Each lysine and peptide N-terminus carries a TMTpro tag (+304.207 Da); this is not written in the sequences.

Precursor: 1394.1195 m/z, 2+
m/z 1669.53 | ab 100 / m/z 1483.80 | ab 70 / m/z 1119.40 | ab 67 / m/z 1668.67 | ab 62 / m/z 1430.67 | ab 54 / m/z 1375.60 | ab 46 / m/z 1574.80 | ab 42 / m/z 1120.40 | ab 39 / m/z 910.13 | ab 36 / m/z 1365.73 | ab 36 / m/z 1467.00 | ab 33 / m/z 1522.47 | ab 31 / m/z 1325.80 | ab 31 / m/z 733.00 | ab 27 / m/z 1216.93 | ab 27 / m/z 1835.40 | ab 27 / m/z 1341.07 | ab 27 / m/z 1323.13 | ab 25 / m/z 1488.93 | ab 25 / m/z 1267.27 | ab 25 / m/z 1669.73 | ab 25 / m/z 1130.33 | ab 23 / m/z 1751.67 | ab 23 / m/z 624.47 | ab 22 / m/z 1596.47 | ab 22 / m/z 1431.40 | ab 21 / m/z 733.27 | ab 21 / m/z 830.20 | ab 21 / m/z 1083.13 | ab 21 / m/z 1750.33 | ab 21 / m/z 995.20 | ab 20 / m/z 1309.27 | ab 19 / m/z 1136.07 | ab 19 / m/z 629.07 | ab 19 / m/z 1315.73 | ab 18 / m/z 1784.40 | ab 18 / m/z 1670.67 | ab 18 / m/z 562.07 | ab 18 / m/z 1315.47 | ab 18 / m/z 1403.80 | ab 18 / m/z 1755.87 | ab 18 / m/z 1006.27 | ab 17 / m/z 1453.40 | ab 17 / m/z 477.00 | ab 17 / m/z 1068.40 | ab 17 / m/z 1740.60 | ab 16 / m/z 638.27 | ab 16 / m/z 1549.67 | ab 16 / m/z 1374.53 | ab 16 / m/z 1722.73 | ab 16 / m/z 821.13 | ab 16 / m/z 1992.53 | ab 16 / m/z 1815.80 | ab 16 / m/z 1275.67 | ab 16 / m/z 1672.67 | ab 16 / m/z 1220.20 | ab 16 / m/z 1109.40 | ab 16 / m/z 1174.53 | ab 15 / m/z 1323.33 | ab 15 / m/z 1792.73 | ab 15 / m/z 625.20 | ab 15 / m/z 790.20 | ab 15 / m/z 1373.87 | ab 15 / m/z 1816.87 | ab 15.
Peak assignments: b2+ at 477.00 | b3+ at 624.47 | y7+ at 733.27 | y8-H2O+ at 830.20 | y9+ at 995.20 | y10+ at 1109.40 | b8+ at 1119.40 | b8+ iso1 at 1120.40 | b10+ at 1323.33 | b12+ at 1549.67 | y15+ at 1668.67 | b14+ at 1792.73
Suggested sequence: DGFPGPEDFGPEENFDASEEAAR (prob. 90%)
Modified residues: only the fixed ones | Chemical formula: C115[13C]7H172N28[15N]2O45 | Matched intensity: 20% | Bonds covered: 8 of 22 | Protein match: pre-mRNA 3' end processing protein WDR33 (WDR33, Q9C0J8) | Order not shown by the fragments: D1-G2, P4-D8, F9-G10, P11-E12, F15-D16, A17-R23

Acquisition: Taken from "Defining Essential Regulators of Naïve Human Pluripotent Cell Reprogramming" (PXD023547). The sample was obtained from Homo sapiens. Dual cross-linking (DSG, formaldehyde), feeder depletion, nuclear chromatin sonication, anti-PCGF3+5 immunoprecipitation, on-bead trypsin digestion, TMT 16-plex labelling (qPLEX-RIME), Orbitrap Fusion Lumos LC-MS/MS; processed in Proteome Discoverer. Sample conditions: material: pluripotent stem cell chromatin; extract: anti-PCGF3+5 chromatin immunoprecipitation (RIME). Proteins were digested with trypsin. Instrument = Orbitrap Fusion Lumos; fragmentation = CID. MS2 resolution: low (0.5 m/z tolerance).